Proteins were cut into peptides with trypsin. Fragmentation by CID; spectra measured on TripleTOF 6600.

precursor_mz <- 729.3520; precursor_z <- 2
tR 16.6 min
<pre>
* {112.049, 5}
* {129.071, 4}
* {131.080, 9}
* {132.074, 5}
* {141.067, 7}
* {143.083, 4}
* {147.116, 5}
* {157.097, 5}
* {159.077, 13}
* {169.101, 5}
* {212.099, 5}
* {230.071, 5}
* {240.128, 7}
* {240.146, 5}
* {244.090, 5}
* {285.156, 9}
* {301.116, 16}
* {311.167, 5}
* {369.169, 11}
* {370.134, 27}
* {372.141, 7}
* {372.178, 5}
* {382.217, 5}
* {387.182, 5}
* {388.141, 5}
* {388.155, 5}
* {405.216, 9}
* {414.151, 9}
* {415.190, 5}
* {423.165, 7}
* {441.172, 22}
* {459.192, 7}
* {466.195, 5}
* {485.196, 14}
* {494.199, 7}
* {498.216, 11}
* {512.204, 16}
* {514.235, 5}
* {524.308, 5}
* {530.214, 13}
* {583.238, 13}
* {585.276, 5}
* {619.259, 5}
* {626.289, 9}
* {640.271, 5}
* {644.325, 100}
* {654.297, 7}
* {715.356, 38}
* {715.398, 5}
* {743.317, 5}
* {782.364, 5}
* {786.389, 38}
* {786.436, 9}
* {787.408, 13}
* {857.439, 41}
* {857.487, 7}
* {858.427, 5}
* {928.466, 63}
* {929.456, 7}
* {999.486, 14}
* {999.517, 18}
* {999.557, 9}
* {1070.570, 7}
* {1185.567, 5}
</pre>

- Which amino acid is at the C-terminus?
  It is lysine (K).

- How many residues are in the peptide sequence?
  It has 17 residues.

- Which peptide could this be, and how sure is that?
  SAGGDAAAAAAPAAEEK
Estimated probability: 99%

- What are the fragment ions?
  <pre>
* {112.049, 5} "?"
* {129.071, 4} "?"
* {131.080, 9} "a2"
* {132.074, 5} "?"
* {141.067, 7} "b2-H2O"
* {143.083, 4} "?"
* {147.116, 5} "?"
* {157.097, 5} "?"
* {159.077, 13} "b2"
* {169.101, 5} "?"
* {212.099, 5} "?"
* {230.071, 5} "?"
* {240.128, 7} "?"
* {240.146, 5} "?"
* {244.090, 5} "int(GDA)"
* {285.156, 9} "int(AAAA)"
* {301.116, 16} "?"
* {311.167, 5} "int(AAAP)"
* {369.169, 11} "?"
* {370.134, 27} "b5-H2O"
* {372.141, 7} "?"
* {372.178, 5} "?"
* {382.217, 5} "?"
* {387.182, 5} "y3-H2O"
* {388.141, 5} "b5"
* {388.155, 5} "?"
* {405.216, 9} "?"
* {414.151, 9} "?"
* {415.190, 5} "?"
* {423.165, 7} "?"
* {441.172, 22} "b6-H2O"
* {459.192, 7} "b6"
* {466.195, 5} "?"
* {485.196, 14} "?"
* {494.199, 7} "?"
* {498.216, 11} "int(PAAEE)"
* {512.204, 16} "b7-H2O"
* {514.235, 5} "?"
* {524.308, 5} "?"
* {530.214, 13} "b7"
* {583.238, 13} "b8-H2O"
* {585.276, 5} "?"
* {619.259, 5} "?"
* {626.289, 9} "?"
* {640.271, 5} "?"
* {644.325, 100} "y6"
* {654.297, 7} "b9-H2O"
* {715.356, 38} "y7"
* {715.398, 5} "?"
* {743.317, 5} "b10"
* {782.364, 5} "?"
* {786.389, 38} "y8"
* {786.436, 9} "?"
* {787.408, 13} "?"
* {857.439, 41} "y9"
* {857.487, 7} "?"
* {858.427, 5} "?"
* {928.466, 63} "y10"
* {929.456, 7} "?"
* {999.486, 14} "?"
* {999.517, 18} "y11"
* {999.557, 9} "?"
* {1070.570, 7} "?"
* {1185.567, 5} "y13"
</pre>